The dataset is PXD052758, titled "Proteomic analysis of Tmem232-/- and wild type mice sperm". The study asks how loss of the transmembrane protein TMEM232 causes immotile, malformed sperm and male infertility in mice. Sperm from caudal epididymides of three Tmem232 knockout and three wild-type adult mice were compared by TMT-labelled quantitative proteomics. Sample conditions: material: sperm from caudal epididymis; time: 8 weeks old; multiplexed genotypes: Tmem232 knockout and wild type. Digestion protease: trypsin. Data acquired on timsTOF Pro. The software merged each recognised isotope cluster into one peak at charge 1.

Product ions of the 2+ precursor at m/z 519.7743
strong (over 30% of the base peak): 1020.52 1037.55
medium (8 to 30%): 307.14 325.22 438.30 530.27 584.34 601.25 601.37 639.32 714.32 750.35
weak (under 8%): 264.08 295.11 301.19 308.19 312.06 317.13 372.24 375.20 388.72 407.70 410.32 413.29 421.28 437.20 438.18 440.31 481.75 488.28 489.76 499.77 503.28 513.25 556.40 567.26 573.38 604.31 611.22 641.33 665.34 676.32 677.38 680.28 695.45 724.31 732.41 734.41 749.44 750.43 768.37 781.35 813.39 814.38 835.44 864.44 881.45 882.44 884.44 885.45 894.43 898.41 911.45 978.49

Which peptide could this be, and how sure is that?
[+26.0157]-KAVLYMC[+57.0215]K, probability 85%; else anything else, probability 15%

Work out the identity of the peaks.
307.14 y2, 438.18 y3, 601.25 y4, 714.32 y5, 813.39 y6, 884.44 y7, 325.22 b3, 438.30 b4, 601.37 b5, 301.19 b5++, 732.41 b6, 421.28 b4-NH3, 584.34 b5-NH3, 573.38 a5

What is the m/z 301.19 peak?
Ion: b5++. m/z: 301.19. Corresponds to the first 5 residues (KAVLY), charge 2+.

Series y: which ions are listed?
y2, y3, y4, y5, y6 and y7.

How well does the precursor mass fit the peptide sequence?
The calculated m/z is 519.7774, so the error is -5.9 ppm.

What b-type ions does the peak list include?
b3, b4, b5 and b6.